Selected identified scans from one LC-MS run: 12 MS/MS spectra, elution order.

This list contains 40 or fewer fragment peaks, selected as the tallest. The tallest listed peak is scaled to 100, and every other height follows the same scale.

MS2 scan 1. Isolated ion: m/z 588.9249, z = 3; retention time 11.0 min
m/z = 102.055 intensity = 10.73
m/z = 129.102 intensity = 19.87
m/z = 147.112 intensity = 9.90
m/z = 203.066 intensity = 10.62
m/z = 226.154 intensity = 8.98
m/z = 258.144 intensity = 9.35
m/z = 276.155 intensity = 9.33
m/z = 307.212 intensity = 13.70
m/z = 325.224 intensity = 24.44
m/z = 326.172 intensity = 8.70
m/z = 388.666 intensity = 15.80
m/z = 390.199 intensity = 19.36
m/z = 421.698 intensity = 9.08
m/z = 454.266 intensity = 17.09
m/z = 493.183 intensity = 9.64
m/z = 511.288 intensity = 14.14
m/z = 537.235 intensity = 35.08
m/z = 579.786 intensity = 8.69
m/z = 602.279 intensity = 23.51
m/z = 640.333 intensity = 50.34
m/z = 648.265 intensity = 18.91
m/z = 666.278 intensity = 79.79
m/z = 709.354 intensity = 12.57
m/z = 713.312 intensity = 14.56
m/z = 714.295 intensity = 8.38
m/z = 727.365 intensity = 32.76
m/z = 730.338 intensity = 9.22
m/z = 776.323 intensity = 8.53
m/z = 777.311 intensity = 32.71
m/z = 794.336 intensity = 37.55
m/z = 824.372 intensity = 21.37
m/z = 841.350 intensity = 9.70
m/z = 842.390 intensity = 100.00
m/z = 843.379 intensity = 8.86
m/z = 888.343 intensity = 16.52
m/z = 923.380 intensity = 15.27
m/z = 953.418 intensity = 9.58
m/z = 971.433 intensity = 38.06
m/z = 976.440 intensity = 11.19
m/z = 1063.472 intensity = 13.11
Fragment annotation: 842.390 (b8); 666.278 (y5); 640.333 (b6); 971.433 (b9); 794.336 (y6); 537.235 (y4); 727.365 (b7); 777.311 (y6-NH3); 325.224 (b3); 602.279 (y5-CH4SO); 824.372 (b8-H2O); 129.102 (y1-H2O); 390.199 (y3); 648.265 (y5-H2O); 454.266 (b4); 388.666 (y6-H2O++); 923.380 (y7); 511.288 (b5); 307.212 (b3-H2O); 709.354 (b7-H2O); 102.055 (imm(E)); 203.066 (internal-SD); 147.112 (y1); 953.418 (b9-H2O); 258.144 (y2-H2O); 276.155 (y2); 730.338 (y6-CH4SO); 421.698 (b8++); 226.154 (b2); 326.172 (internal-PVE); 776.323 (y6-H2O)
Possible identities:
1) KPVEGESDEQEM(ox)NEK (99%)
Matched intensity: 88%
From protein: Chloroplast lumen common family protein (KIW84_052083, A0A9D4WP59)
Location: 116-130
Taxon: Pisum sativum

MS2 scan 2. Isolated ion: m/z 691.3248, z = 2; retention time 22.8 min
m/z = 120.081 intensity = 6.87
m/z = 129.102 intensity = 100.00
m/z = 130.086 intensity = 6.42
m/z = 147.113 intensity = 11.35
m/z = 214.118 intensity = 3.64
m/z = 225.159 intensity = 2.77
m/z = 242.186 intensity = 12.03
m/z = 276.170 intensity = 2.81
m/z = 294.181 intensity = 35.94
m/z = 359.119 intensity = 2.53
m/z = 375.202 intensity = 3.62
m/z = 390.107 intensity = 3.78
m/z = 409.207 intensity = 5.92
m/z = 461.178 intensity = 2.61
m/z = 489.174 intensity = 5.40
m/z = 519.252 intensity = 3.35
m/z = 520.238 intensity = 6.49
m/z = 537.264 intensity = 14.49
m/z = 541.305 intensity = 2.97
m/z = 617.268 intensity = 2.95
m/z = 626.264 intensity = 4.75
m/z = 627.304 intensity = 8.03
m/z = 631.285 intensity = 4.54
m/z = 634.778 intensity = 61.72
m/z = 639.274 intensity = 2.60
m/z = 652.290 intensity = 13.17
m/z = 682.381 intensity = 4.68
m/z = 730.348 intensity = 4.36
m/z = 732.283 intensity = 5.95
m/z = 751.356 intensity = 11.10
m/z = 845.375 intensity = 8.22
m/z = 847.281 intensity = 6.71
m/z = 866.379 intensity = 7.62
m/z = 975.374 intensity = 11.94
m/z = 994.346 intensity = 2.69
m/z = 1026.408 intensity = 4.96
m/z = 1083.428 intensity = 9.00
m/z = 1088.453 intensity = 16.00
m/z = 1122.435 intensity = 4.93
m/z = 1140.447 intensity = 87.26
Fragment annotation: 129.102 (y1-H2O); 1140.447 (y10); 634.778 (y11++); 294.181 (y2); 1088.453 (b10); 537.264 (y4); 652.290 (y5); 242.186 (b2); 147.113 (y1); 751.356 (y6); 1083.428 (y9); 845.375 (b8); 866.379 (y7); 120.081 (imm(F)); 520.238 (y4-NH3); 130.086 (y1-NH3); 409.207 (y3); 1026.408 (y8); 1122.435 (y10-H2O); 626.264 (y11-NH3++); 631.285 (b6); 730.348 (b7); 390.107 (internal-GGC(cam)D); 519.252 (y4-H2O); 276.170 (y2-H2O); 225.159 (b2-NH3); 359.119 (internal-DQD)
Possible identities:
1) IKGGC(cam)DVDQDFK (99%)
Matched intensity: 88%
From protein: Outer envelope pore protein 21, chloroplastic (OEP21, Q9SM57)
Location: 105-116
Taxon: Pisum sativum

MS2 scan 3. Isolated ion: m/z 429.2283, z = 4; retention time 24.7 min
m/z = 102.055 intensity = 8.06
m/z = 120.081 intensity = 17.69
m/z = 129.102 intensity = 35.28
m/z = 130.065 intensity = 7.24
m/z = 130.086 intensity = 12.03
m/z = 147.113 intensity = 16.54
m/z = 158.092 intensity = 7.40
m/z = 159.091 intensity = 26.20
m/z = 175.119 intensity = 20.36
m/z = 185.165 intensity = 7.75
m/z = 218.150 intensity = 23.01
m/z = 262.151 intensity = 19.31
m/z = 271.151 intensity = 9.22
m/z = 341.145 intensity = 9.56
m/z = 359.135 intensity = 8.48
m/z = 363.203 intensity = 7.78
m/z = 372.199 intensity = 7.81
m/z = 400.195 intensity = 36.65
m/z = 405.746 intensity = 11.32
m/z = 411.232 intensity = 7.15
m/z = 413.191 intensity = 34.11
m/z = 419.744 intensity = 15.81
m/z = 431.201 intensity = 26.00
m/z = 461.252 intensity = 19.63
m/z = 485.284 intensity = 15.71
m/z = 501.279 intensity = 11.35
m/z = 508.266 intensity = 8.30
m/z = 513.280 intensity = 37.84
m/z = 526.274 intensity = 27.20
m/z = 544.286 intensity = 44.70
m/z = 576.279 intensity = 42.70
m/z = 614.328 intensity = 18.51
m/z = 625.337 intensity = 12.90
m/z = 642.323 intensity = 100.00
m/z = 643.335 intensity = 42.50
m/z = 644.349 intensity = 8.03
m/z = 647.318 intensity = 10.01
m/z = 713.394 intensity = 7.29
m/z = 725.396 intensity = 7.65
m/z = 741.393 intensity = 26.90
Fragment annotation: 576.279 (y5); 129.102 (b2++); 159.091 (imm(W)); 218.150 (y2); 461.252 (y4); 147.113 (y1); 419.744 (b7++); 130.086 (y1-NH3); 647.318 (y6); 341.145 (internal-QPD); 359.135 (internal-DGW); 363.203 (b6++); 725.396 (b6); 411.232 (b7-NH3++)
Possible identities:
1) KKQPDQLQTADGWAK (99%)
Matched intensity: 30%
From protein: Photosystem I reaction center subunit XI, chloroplastic (KIW84_033432, A0A9D4XXL8)
Location: 170-184
Taxon: Pisum sativum

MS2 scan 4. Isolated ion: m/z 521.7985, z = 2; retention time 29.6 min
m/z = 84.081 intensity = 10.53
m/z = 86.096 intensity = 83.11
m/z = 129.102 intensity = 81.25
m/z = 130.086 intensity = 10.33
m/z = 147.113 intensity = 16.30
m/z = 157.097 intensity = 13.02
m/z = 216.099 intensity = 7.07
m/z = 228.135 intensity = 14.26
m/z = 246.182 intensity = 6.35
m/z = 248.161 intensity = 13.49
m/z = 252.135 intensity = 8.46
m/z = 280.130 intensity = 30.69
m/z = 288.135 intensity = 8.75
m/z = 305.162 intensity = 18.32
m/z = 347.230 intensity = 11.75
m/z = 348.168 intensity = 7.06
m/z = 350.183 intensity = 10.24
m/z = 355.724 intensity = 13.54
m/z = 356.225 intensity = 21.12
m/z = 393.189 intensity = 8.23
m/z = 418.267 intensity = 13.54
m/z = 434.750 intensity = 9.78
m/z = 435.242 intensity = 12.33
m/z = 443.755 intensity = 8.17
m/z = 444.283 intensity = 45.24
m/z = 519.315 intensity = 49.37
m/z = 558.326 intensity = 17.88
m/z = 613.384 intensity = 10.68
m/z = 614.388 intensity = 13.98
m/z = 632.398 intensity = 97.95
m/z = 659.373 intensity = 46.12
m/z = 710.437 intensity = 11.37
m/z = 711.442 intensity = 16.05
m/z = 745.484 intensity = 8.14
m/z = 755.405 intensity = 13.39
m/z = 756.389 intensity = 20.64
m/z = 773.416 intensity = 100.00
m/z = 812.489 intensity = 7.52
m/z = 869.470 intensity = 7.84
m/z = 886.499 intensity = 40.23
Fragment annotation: 773.416 (y7); 86.096 (imm(L/I)); 129.102 (a2); 659.373 (y6); 444.283 (y4); 886.499 (y8); 756.389 (y7-NH3); 558.326 (y5); 147.113 (y1); 228.135 (internal-IN); 248.161 (y2); 755.405 (y7-H2O); 157.097 (b2); 435.242 (y8-NH3++); 347.230 (y3); 84.081 (imm(K-NH3)); 130.086 (y1-NH3); 434.750 (y8-H2O++); 443.755 (y8++); 869.470 (y8-NH3); 216.099 (internal-NT)
Possible identities:
1) GVINTNPVTK (99%)
Matched intensity: 62%
From protein: Phosphoglycerate mutase family protein (KIW84_041825, A0A9D4X9C5)
Location: 103-112
Taxon: Pisum sativum

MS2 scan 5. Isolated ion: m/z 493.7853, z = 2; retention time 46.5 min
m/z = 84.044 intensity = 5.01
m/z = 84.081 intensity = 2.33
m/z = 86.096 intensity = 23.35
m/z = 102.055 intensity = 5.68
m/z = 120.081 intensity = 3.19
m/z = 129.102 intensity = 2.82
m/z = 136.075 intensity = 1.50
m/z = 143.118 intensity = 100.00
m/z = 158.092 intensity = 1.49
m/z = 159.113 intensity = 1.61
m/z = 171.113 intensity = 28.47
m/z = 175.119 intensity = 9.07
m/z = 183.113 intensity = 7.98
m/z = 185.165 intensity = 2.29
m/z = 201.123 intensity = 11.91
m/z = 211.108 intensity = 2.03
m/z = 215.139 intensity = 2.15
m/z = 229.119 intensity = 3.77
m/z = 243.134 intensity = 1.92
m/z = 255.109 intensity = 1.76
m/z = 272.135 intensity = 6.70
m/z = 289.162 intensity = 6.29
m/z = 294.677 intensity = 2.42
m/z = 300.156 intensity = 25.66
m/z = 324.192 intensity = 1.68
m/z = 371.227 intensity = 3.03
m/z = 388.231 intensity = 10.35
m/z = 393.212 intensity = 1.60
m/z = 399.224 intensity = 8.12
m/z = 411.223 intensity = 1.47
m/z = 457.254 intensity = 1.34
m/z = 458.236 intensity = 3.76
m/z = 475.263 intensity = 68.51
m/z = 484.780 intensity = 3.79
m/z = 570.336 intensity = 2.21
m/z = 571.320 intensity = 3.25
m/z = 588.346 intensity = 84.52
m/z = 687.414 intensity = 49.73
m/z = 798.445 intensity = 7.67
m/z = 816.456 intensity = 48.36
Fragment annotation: 143.118 (a2); 588.346 (y5); 475.263 (y4); 687.414 (y6); 816.456 (y7); 171.113 (b2); 300.156 (b3); 86.096 (imm(L/I)); 201.123 (internal-IS); 388.231 (y3); 175.119 (y1); 399.224 (b4); 183.113 (internal-IS-H2O); 798.445 (y7-H2O); 272.135 (y2-NH3); 289.162 (y2); 102.055 (imm(E)); 84.044 (imm(E-H2O)); 484.780 (prec-H2O++); 229.119 (internal-EV); 458.236 (y4-NH3); 571.320 (y5-NH3); 371.227 (a4); 294.677 (y5++); 570.336 (y5-H2O); 215.139 (internal-IE-CO); 211.108 (internal-EV-H2O); 243.134 (internal-IE); 158.092 (y1-NH3); 457.254 (y4-H2O)
Possible identities:
1) GIEVISVNR (99%)
Matched intensity: 96%
From protein: NAD(P)-binding domain-containing protein (KIW84_024032, A0A9D4YFR8)
Location: 90-98
Taxon: Pisum sativum

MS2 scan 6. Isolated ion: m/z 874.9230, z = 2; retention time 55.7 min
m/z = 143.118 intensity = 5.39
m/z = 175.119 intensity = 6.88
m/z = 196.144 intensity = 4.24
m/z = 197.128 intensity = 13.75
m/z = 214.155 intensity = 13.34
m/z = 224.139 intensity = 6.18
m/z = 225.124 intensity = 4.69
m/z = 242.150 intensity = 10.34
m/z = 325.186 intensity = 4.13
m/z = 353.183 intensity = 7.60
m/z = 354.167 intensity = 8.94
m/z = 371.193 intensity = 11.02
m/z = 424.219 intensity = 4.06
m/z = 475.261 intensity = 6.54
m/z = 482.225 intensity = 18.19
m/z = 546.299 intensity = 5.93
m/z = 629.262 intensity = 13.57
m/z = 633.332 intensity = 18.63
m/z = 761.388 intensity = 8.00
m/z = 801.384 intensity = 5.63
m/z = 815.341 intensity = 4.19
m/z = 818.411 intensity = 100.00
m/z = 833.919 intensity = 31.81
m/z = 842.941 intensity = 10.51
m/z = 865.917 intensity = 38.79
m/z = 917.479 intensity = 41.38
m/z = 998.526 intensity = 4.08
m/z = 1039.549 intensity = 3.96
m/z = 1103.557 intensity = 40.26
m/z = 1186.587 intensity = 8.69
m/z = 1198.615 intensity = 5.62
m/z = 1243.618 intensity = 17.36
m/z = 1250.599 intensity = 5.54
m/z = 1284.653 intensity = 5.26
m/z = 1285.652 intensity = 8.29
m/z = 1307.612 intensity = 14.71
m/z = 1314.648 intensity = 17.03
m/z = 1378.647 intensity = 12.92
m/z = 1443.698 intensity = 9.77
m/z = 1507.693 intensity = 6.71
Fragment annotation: 818.411 (y8); 917.479 (y9); 1103.557 (y10); 865.917 (prec-H2O++); 633.332 (y6); 482.225 (b5-NH3); 1243.618 (y12-CH4SO); 1314.648 (y13-CH4SO); 1307.612 (y12); 629.262 (b6-NH3); 214.155 (a2); 1378.647 (y13); 371.193 (b3); 242.150 (b2); 1443.698 (y14-CH4SO); 354.167 (b3-NH3); 1186.587 (y11-CH4SO); 761.388 (y7); 353.183 (b3-H2O); 175.119 (y1); 1507.693 (y14); 475.261 (y4); 224.139 (b2-H2O); 546.299 (y5); 801.384 (y8-NH3); 1250.599 (y11); 225.124 (b2-NH3); 815.341 (b7-NH3); 424.219 (b4-H2O)
Possible identities:
1) QLEAGM(ox)WVGQSASNVR (99%)
Matched intensity: 83%
From protein: Inactive ATP-dependent zinc metalloprotease FTSHI 5 (KIW84_063900, A0A9D4WB26)
Location: 756-771
Taxon: Pisum sativum

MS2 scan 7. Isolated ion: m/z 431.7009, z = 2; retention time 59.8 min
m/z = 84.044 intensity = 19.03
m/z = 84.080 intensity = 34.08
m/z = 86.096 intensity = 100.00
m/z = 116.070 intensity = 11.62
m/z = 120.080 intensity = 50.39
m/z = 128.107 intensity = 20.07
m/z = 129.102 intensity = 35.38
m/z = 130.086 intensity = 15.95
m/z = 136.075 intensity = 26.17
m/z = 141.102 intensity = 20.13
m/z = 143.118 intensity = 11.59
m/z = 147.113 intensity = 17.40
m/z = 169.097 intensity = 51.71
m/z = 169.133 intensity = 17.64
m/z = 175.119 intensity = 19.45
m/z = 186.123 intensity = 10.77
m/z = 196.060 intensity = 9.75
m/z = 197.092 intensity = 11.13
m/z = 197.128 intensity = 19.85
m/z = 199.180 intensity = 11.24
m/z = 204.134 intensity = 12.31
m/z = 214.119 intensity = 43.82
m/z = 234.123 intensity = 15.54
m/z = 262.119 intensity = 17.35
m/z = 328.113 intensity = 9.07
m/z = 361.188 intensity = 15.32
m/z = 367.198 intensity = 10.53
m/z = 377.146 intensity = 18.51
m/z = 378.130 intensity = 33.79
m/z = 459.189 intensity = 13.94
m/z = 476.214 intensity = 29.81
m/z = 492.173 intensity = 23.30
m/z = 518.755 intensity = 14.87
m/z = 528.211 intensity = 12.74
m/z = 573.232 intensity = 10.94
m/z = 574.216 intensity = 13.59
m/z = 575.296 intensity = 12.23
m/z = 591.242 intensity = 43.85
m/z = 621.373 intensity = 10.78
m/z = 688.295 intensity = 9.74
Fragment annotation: 120.080 (imm(F)); 591.242 (b5); 214.119 (b2); 378.130 (internal-FDD); 476.214 (b4); 492.173 (internal-NFDD); 377.146 (internal-NFD); 361.188 (b3); 459.189 (b4-NH3); 574.216 (b5-NH3); 197.092 (b2-NH3); 573.232 (b5-H2O); 186.123 (a2); 688.295 (b6); 328.113 (internal-DDP)
Possible identities:
1) VNFDDPVG (95%)
Matched intensity: 38%
From protein: Anion transporter 4 (KIW84_021909, A0A9D4YAD3)
Location: 506-513
Taxon: Pisum sativum

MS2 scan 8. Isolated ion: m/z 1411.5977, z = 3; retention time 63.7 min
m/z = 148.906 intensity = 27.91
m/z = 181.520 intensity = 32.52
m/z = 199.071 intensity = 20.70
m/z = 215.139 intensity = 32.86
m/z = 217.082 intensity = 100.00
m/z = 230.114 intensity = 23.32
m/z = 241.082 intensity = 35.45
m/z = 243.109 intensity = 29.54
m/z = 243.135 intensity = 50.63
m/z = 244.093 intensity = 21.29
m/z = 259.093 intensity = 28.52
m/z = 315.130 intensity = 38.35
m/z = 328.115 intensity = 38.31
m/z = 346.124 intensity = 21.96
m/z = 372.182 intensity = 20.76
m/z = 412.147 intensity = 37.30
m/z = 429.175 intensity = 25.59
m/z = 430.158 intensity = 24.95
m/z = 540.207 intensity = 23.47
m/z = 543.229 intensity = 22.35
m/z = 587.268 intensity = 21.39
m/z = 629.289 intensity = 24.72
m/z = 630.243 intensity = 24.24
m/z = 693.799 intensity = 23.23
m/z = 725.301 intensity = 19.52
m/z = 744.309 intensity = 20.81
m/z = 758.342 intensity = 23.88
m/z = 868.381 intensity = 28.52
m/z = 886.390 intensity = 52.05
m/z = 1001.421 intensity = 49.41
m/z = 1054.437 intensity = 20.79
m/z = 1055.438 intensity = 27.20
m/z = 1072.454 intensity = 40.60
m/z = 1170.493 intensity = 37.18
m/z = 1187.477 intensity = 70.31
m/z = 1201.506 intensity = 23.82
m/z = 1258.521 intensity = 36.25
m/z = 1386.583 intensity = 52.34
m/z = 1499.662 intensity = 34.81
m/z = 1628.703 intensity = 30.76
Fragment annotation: 217.082 (y2-H2O); 1187.477 (b11); 1386.583 (b13); 886.390 (b8); 243.135 (internal-LE); 1001.421 (b9); 1072.454 (b10); 315.130 (b3); 1170.493 (b22-NH3++); 1258.521 (b12); 241.082 (internal-EE-H2O); 1499.662 (b14); 215.139 (internal-LE-CO); 1628.703 (b15); 243.109 (internal-NQ); 259.093 (internal-EE); 868.381 (b8-H2O); 1055.438 (b10-NH3); 429.175 (internal-GENQ); 430.158 (internal-ENEG); 630.243 (b6); 758.342 (b7); 230.114 (internal-TQ); 693.799 (b13++); 346.124 (y3-H2O); 587.268 (y5-H2O); 244.093 (internal-EN); 1054.437 (b10-H2O)
Possible identities:
1) AENEGEKQDADAQLEGENQNADAQLEGENQDADTQLEES (90%)
Matched intensity: 76%
From protein: RRM domain-containing protein (KIW84_023984, A0A9D4YED9)
Location: 267-305
Taxon: Pisum sativum

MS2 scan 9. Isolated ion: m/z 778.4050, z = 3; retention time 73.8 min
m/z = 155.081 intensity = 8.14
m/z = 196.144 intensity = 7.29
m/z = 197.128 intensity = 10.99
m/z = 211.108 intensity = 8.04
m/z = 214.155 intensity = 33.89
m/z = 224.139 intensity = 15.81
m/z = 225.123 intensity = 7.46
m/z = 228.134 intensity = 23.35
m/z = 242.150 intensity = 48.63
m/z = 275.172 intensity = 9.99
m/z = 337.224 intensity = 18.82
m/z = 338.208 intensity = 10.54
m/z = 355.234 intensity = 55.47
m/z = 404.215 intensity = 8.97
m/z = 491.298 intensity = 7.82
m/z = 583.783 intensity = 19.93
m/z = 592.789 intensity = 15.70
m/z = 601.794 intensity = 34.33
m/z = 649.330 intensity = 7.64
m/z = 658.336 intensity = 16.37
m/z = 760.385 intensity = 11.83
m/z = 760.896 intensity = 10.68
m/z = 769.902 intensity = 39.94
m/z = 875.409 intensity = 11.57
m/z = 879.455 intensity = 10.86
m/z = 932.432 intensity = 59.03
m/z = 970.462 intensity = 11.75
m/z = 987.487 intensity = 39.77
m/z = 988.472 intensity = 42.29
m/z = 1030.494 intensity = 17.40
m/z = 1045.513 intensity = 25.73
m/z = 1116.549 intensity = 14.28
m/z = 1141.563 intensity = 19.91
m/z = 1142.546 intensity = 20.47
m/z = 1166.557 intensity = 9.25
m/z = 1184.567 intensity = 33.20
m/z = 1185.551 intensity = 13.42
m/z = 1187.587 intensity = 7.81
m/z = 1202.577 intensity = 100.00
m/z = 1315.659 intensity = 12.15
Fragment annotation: 932.432 (y9); 242.150 (internal-ALG); 988.472 (y19-NH3++); 1045.513 (y10); 228.134 (b2); 658.336 (y13++); 1116.549 (y11); 1315.659 (y13); 760.385 (y7); 875.409 (y8); 211.108 (b2-NH3); 1187.587 (y12); 649.330 (y13-H2O++)
Possible identities:
1) VQLADKYLSQAALGDANEDAIK (90%)
Matched intensity: 33%
From protein: Ribulose bisphosphate carboxylase/oxygenase activase, chloroplastic (KIW84_021309, A0A9D4Y8Q1)
Location: 412-433
Taxon: Pisum sativum

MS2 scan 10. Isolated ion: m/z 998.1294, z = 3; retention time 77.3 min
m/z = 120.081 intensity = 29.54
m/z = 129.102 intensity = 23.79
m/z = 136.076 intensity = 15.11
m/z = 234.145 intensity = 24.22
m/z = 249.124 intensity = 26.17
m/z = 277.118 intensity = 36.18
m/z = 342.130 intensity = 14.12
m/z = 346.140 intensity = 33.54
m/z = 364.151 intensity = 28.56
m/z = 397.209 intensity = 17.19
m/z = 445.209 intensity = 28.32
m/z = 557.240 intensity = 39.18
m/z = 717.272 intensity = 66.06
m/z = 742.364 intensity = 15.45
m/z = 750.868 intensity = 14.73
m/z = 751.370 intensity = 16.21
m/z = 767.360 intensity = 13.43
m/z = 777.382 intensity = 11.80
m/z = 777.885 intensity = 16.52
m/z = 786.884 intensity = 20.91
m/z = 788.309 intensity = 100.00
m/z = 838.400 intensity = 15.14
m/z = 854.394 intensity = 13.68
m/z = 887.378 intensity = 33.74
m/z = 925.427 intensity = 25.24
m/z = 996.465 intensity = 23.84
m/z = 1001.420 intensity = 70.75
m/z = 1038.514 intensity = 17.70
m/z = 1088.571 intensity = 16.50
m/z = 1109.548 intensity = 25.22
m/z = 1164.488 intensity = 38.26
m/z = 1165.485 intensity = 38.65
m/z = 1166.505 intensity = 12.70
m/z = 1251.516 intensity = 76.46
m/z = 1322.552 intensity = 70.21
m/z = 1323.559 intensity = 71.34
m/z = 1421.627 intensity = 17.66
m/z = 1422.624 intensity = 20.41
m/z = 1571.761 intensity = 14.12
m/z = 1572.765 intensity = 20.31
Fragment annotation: 788.309 (y6); 1251.516 (y10); 1323.559 (y11 isotope); 1001.420 (y8); 1322.552 (y11); 717.272 (y5); 557.240 (y4); 1165.485 (y9 isotope); 1164.488 (y9); 277.118 (b2); 887.378 (y7); 346.140 (b3-H2O); 120.081 (imm(F)); 364.151 (b3); 445.209 (b4-H2O); 249.124 (a2); 234.145 (y2); 129.102 (y1-H2O); 1422.624 (y12 isotope); 1572.765 (b15 isotope); 1421.627 (y12); 397.209 (y3); 777.885 (b15-H2O++ isotope); 1088.571 (b10); 751.370 (b14++ isotope); 136.076 (imm(Y)); 750.868 (b14++); 342.130 (internal-EPD); 1571.761 (b15); 777.382 (b15-H2O++)
Possible identities:
1) FESVLGTKPEPDEAAVASYNVAC(cam)C(cam)YSK (99%)
Matched intensity: 85%

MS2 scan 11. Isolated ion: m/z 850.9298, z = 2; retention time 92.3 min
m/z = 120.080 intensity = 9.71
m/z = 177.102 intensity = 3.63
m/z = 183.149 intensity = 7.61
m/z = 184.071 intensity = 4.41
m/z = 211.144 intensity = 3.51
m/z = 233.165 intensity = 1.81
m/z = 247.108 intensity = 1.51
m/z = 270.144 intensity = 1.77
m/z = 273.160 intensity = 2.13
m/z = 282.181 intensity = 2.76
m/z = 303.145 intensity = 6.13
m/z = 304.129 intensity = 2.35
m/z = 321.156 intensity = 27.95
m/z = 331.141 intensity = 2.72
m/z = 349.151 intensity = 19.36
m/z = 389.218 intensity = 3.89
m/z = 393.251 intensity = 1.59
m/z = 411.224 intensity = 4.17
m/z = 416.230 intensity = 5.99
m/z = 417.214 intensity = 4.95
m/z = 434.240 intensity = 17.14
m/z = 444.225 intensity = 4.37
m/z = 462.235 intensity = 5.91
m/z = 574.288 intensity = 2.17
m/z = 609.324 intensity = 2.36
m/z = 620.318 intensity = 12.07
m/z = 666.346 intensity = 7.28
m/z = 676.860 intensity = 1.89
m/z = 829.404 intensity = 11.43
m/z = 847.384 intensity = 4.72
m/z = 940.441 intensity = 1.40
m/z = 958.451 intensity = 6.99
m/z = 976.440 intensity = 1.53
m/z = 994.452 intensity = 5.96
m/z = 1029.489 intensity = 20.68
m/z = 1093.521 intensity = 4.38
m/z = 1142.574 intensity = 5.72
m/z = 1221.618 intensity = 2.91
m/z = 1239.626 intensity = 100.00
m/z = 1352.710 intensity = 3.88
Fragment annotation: 1239.626 (y11); 321.156 (a4); 1029.489 (y9); 349.151 (b4); 434.240 (a5); 620.318 (y11++); 829.404 (y7); 120.080 (imm(F)); 183.149 (internal-IP-CO); 666.346 (y6); 958.451 (y8); 462.235 (b5); 1142.574 (y10); 184.071 (b3-H2O); 444.225 (b5-H2O); 411.224 (internal-PIAE); 1352.710 (y12); 211.144 (internal-IP); 1221.618 (y11-H2O); 282.181 (internal-PIA); 331.141 (b4-H2O); 609.324 (y5); 574.288 (internal-PIAEY); 676.860 (y12++); 393.251 (y3); 940.441 (y8-H2O)
Possible identities:
1) GSGFIPIAEYGSEFVK (99%)
Matched intensity: 85%

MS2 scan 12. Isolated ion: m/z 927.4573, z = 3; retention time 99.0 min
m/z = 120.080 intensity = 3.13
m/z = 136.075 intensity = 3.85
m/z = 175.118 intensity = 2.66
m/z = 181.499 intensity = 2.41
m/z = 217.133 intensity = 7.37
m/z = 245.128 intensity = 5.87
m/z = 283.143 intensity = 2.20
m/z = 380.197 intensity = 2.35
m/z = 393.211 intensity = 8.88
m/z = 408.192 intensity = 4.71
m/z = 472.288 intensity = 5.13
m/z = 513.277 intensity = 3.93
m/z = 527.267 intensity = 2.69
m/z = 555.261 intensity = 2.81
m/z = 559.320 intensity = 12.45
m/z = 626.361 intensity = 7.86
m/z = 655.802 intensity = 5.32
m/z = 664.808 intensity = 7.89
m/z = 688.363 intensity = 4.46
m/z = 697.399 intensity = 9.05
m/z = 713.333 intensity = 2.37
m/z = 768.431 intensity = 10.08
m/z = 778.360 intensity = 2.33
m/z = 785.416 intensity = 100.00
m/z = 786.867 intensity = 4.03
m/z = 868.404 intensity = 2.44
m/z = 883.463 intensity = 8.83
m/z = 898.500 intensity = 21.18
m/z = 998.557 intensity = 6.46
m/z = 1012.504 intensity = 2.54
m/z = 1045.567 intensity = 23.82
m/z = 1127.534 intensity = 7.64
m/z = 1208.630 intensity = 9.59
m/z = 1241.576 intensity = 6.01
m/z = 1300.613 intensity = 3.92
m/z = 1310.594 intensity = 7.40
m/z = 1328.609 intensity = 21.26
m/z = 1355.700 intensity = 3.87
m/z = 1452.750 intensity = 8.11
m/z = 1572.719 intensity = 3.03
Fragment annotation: 785.416 (y7); 1045.567 (y9); 1328.609 (b12); 898.500 (y8); 559.320 (y5); 768.431 (b7); 1208.630 (y10); 697.399 (b6); 393.211 (y7++); 883.463 (b8); 1452.750 (y12); 664.808 (b12++); 626.361 (b5); 1127.534 (b10); 1310.594 (b12-H2O); 217.133 (internal-PF-CO); 1241.576 (b11); 245.128 (internal-PF); 655.802 (b12-H2O++); 472.288 (y4); 408.192 (internal-PFY); 688.363 (y6); 786.867 (b14++); 513.277 (b4); 1300.613 (a12); 1355.700 (y11); 136.075 (imm(Y)); 120.080 (imm(F)); 1572.719 (b14); 555.261 (b10-H2O++); 175.118 (y1); 1012.504 (b9); 868.404 (b15++); 713.333 (b13++); 778.360 (b14-NH3++)
Possible identities:
1) RDIQLAADEDNSPFYFLPESPLSR (99%)
Matched intensity: 96%
From protein: SLH domain-containing protein (KIW84_012805, A0A9D5BIE7)
Location: 554-577
Taxon: Pisum sativum

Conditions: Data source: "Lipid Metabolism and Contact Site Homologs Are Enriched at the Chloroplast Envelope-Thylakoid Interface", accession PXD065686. Organism(s): Lathyrus oleraceus. Experimental condition: material: chloroplast membrane fraction; extract: sucrose gradient membrane fraction, in-gel tryptic digest. Cleaved with trypsin. Spectra were acquired on Orbitrap Eclipse.